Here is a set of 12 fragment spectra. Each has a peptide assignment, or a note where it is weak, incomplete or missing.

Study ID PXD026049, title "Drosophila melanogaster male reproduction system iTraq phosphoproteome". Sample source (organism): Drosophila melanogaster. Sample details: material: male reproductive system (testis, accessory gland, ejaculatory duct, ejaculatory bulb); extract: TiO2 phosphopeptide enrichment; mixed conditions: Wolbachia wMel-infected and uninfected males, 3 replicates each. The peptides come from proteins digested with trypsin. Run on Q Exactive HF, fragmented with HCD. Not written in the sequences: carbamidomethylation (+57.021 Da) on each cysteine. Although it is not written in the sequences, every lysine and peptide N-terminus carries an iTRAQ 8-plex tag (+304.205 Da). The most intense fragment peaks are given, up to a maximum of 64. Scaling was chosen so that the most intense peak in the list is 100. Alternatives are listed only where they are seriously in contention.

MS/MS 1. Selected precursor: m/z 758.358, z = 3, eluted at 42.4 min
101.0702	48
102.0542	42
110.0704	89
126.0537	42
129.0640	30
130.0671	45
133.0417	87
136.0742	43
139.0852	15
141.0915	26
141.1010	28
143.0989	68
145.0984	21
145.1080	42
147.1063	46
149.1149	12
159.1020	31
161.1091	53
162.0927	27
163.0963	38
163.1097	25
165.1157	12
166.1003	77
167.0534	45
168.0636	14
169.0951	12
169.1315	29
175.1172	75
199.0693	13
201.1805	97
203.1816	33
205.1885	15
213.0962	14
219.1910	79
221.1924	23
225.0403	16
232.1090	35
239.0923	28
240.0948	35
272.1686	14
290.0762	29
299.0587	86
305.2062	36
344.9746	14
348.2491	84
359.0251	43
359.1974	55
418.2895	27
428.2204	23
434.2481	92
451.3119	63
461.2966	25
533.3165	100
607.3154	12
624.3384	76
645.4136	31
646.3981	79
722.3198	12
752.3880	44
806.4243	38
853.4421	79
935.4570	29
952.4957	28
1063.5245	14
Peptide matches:
* EVLCEQCVTGAPVS(+79.97)PSR: 98%
Share of listed intensity explained: 36% | Backbone bonds with an ion: 9 of 16 | Residues the ladder does not order: C7-A11, P12-S14, P15-S16
Explained peaks: imm(Q) = 101.07, imm(E) = 102.05, imm(C(cam)) = 133.04, y1 = 175.12, whole tag = 305.21, y3 = 359.20, y4-98 = 428.22, b1 = 434.25, b2 = 533.32, y6-98 = 624.34, b3 = 646.40, y6 = 722.32, y8-98 = 752.39, b4 = 806.42, y9-98 = 853.44, b5 = 935.46, y10-98 = 952.50, b6 = 1063.52

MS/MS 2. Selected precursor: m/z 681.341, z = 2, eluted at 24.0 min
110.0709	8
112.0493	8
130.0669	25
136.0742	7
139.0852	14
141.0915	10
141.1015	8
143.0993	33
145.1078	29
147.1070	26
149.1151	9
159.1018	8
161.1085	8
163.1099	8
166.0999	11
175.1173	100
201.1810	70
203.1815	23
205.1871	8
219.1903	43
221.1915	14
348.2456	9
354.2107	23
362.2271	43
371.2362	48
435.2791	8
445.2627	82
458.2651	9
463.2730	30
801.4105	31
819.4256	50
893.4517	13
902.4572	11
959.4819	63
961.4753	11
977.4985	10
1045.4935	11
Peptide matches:
* GT(+79.97)PTYSPVR: 90%
* GTPTYS(+79.97)PVR: 5%
Localization is not certain.
Share of listed intensity explained: 45% | Backbone bonds with an ion: 5 of 8 | Residues the ladder does not order: P3-Y5, P7-V8
Explained peaks, assuming the first: imm(Y) = 136.07, y1 = 175.12, y3-17 = 354.21, b1 = 362.23, y3 = 371.24, b2-98 = 445.26, y4 = 458.27, y7-18 = 801.41, y7 = 819.43, b6-98 = 893.45, y8-98 = 902.46

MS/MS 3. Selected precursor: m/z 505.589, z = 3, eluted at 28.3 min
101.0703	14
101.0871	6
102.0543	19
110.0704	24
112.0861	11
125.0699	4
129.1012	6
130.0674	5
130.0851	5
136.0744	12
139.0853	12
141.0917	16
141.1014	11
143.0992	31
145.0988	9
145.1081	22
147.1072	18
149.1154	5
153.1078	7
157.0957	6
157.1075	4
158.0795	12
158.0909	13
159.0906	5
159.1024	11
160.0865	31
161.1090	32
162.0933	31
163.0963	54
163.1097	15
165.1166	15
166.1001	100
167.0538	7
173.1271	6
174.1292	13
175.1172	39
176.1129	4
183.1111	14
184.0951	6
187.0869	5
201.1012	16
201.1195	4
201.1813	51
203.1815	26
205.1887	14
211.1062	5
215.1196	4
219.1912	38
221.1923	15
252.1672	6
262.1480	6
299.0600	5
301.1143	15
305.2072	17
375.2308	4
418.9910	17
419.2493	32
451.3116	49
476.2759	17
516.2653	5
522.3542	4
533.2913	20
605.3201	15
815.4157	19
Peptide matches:
* NNPS(+79.97)LETISR: 90%
Share of listed intensity explained: 19% | Backbone bonds with an ion: 7 of 9 | Residues the ladder does not order: P3-L5
Explained peaks: imm(E) = 102.05, imm(R-17) = 112.09, y1-18 = 157.11, y1-17 = 158.09, y1 = 175.12, y2 = 262.15, whole tag = 305.21, y3 = 375.23, b1 = 419.25, y4 = 476.28, b2-17 = 516.27, b2 = 533.29, y5 = 605.32

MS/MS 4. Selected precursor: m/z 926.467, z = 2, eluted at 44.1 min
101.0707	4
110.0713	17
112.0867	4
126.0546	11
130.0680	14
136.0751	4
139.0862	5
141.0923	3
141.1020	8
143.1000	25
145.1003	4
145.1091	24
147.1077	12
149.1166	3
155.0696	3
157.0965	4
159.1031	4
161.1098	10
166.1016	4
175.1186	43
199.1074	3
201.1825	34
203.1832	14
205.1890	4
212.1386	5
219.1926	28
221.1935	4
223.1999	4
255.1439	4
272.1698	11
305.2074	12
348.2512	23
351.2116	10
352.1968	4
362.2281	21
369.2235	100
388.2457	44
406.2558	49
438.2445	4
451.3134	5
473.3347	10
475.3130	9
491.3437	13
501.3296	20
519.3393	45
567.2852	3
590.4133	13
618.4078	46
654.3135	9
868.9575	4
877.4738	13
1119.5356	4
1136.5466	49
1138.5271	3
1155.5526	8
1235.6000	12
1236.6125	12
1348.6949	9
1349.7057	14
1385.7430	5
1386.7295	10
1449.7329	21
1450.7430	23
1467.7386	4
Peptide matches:
* TIVPTHFSES(+79.97)PPR: 98%
Share of listed intensity explained: 54% | Backbone bonds with an ion: 6 of 12 | Residues the ladder does not order: P4-S10
Explained peaks: imm(H) = 110.07, imm(R-17) = 112.09, y1 = 175.12, internal-PT = 199.11, y2-17 = 255.14, y2 = 272.17, y3-18 = 351.21, y3-17 = 352.20, y3 = 369.22, b1 = 406.26, y4-98 = 438.24, a2 = 491.34, b2-18 = 501.33, b2 = 519.34, y5-98 = 567.29, a3 = 590.41, b3 = 618.41, y6-98 = 654.31, precursor-98^2 = 877.47, y10-98 = 1136.55, y11-98 = 1235.60, y11-98 M+1 = 1236.61, y12-98 = 1348.69, y12-98 M+1 = 1349.71, b10-98 = 1385.74

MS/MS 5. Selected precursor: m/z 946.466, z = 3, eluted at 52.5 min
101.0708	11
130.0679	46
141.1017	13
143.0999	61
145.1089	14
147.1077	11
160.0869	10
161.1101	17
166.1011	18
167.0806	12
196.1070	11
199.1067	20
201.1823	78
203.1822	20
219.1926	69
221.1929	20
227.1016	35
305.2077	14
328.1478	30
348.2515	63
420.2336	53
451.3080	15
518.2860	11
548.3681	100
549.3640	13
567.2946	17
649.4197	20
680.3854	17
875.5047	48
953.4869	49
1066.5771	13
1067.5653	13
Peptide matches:
* DFLGTDLSQTSAGSPT(+79.97)PETPK: 35%
* DFLGTDLSQTSAGS(+79.97)PTPETPK: 35%
* DFLGTDLS(+79.97)QTSAGSPTPETPK: 10%
* DFLGTDLSQTS(+79.97)AGSPTPETPK: 10%
Localization is not certain.
Explained peaks, assuming the first: imm(Q) = 101.07, internal-PET = 328.15, b1 = 420.23, y1 = 451.31, y2 = 548.37, b2 = 567.29, y3 = 649.42, b3 = 680.39, y5 = 875.50, b6 = 953.49, b7 = 1066.58

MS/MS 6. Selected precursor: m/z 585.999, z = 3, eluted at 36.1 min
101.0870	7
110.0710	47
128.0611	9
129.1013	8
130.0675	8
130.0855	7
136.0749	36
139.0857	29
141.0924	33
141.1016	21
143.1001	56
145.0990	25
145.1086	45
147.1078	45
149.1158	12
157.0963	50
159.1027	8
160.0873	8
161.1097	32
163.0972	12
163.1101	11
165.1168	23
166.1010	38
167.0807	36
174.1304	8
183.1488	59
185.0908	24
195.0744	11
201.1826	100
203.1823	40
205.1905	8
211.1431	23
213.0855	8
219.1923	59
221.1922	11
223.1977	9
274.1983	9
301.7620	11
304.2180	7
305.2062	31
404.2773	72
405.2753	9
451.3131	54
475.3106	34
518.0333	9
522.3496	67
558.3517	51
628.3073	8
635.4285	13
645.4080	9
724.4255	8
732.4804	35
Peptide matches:
* VAT(+79.97)PSPSPLAK: 75%
* VATPS(+79.97)PSPLAK: 10%
* VATPSPS(+79.97)PLAK: 10%
Localization is not certain.
Explained peaks, assuming the first: whole tag = 305.21, b1 = 404.28, y1 = 451.31, b2 = 475.31, y2 = 522.35, b3-98 = 558.35, y3 = 635.43, y4 = 732.48

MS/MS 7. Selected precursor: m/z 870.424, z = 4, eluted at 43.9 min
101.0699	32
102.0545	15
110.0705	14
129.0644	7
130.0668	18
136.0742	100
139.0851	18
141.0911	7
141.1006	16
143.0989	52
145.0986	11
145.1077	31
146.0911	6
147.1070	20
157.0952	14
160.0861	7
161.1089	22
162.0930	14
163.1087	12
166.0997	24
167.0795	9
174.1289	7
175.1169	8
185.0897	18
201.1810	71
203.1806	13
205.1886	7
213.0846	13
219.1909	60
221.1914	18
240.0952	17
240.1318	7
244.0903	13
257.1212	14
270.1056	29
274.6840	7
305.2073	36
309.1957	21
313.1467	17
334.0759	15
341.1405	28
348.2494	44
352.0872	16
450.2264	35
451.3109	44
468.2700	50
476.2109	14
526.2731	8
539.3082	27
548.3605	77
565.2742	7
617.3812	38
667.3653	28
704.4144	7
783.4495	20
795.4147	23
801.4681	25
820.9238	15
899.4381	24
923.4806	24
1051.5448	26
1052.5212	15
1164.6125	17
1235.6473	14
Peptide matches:
* YAQQQQLAEQNNNEPDGAYLPSS(+79.97)PK: 99%
Share of listed intensity explained: 53% | Backbone bonds with an ion: 11 of 24 | Residues the ladder does not order: E9-L20, P21-S23
Explained peaks: imm(Q) = 101.07, imm(E) = 102.05, imm(Y) = 136.07, internal-DGA = 244.09, internal-PDG = 270.11, y2^2 = 274.68, whole tag = 305.21, y3-98^2 = 309.20, internal-PSS(+79.97)-18 = 334.08, internal-NEP = 341.14, internal-PSS(+79.97) = 352.09, y5^2 = 450.23, y1 = 451.31, b1 = 468.27, b2 = 539.31, y2 = 548.36, y3-98 = 617.38, b3 = 667.37, y4-98 = 704.41, b4 = 795.41, y5-98 = 801.47, y5 = 899.44, b5 = 923.48, b6 = 1051.54, b7 = 1164.61, b8 = 1235.65

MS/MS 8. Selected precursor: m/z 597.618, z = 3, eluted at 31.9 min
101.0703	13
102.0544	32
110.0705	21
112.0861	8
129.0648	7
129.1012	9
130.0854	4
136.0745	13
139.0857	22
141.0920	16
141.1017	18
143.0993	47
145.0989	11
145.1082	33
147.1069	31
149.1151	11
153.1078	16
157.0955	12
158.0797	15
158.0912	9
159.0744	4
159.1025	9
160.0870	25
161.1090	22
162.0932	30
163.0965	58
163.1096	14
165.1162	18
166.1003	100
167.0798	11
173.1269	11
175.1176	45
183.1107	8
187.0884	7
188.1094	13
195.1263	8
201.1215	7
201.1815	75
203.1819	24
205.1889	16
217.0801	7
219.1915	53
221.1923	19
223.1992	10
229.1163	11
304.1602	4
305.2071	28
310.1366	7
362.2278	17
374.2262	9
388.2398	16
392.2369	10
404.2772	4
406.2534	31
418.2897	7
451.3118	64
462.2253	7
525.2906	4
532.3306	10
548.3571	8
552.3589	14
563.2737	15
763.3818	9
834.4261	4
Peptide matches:
* TPS(+79.97)GTEASLTASER: 45%
* TPSGT(+79.97)EASLTASER: 40%
Localization is not certain.
Explained peaks, assuming the first: imm(E) = 102.05, imm(R-17) = 112.09, y1-17 = 158.09, y1 = 175.12, y2 = 304.16, b1 = 406.25, y4 = 462.23, y5 = 563.27, y7 = 763.38, y8 = 834.43

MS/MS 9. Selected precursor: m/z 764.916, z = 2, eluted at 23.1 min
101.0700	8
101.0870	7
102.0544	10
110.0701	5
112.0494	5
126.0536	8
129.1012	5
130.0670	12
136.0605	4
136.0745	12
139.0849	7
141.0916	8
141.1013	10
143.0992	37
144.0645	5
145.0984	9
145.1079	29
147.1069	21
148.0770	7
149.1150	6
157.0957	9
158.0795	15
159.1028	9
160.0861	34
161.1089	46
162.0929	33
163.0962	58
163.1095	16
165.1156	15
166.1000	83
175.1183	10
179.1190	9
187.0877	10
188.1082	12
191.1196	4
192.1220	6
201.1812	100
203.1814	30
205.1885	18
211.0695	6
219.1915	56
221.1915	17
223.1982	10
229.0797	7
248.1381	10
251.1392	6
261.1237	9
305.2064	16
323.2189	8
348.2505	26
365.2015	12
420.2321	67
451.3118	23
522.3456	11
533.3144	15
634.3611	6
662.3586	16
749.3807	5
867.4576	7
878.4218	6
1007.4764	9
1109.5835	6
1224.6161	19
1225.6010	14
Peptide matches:
* DLESEEAK: 90%
Share of listed intensity explained: 18% | Backbone bonds with an ion: 7 of 7 | Residues the ladder does not order: none
Explained peaks: imm(E) = 102.05, whole tag = 305.21, b1 = 420.23, y1 = 451.31, y2 = 522.35, b2 = 533.31, a3 = 634.36, b3 = 662.36, b4 = 749.38, y5 = 867.46, b5 = 878.42, b6 = 1007.48, y7 = 1109.58

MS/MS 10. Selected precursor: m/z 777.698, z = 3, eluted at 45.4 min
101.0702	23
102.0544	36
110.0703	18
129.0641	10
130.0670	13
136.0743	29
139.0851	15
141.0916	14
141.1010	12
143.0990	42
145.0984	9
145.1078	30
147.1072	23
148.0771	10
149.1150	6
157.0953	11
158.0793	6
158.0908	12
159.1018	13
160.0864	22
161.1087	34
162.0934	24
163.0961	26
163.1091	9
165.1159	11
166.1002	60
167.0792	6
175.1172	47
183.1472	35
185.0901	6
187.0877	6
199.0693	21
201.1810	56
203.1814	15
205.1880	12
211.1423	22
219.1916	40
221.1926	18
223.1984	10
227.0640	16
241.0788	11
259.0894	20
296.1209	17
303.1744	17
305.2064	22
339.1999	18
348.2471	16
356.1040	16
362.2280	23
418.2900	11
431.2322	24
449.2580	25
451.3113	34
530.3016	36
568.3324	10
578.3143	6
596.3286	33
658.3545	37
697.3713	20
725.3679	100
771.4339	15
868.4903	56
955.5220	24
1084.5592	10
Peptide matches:
* GSFEPS(+79.97)EEESPLQVQQR: 99%
Share of listed intensity explained: 42% | Backbone bonds with an ion: 13 of 16 | Residues the ladder does not order: P5-E8
Explained peaks: imm(Q) = 101.07, imm(E) = 102.05, y1-17 = 158.09, y1 = 175.12, y2 = 303.17, whole tag = 305.21, internal-PLQ = 339.20, b1 = 362.23, y3 = 431.23, b2 = 449.26, y4 = 530.30, a3 = 568.33, b3-18 = 578.31, b3 = 596.33, y5 = 658.35, a4 = 697.37, b4 = 725.37, y6 = 771.43, y7 = 868.49, y8 = 955.52, y9 = 1084.56

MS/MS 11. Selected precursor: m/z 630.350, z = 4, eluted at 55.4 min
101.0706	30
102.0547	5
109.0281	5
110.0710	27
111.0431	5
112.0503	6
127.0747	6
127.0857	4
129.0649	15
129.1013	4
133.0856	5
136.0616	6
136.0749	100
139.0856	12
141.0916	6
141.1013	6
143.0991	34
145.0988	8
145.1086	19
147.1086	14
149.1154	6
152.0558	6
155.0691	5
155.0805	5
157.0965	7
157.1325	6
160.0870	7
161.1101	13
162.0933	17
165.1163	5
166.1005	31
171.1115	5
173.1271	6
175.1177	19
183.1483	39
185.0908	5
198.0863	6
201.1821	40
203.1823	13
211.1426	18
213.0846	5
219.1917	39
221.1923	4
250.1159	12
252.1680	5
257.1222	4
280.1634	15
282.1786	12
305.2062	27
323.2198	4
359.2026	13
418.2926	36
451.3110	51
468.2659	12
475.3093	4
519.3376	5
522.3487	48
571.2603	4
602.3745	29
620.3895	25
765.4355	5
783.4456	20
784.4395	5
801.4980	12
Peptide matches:
* LTTYPLAGAQTPTS(+79.97)PLAK: 60%
* LTTYPLAGAQT(+79.97)PTSPLAK: 25%
Localization is not certain.
Explained peaks, assuming the first: imm(Q) = 101.07, imm(Y) = 136.07, internal-GAQ = 257.12, internal-PLA = 282.18, whole tag = 305.21, b1 = 418.29, y1 = 451.31, b2 = 519.34, y2 = 522.35, b3-18 = 602.37, b3 = 620.39, b4-18 = 765.44, b4 = 783.45, y5-98 = 801.50

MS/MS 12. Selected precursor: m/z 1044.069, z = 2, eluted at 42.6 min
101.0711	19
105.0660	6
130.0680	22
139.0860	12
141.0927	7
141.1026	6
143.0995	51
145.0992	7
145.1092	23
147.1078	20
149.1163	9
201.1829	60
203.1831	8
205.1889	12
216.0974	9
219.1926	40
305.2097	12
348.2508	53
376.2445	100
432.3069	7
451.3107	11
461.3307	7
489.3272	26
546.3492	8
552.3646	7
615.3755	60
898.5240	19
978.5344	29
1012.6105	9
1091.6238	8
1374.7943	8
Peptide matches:
* ALGS(+79.97)PSVLPSQNTK: 95%
Share of listed intensity explained: 56% | Backbone bonds with an ion: 8 of 13 | Residues the ladder does not order: P5-V7, P9-N12
Explained peaks: imm(Q) = 101.07, internal-SQ = 216.10, whole tag = 305.21, a1 = 348.25, b1 = 376.24, y1 = 451.31, a2 = 461.33, b2 = 489.33, b3 = 546.35, y2 = 552.36, b4-98 = 615.38, b7-98 = 898.52, y6 = 978.53, y7 = 1091.62, y10 = 1374.79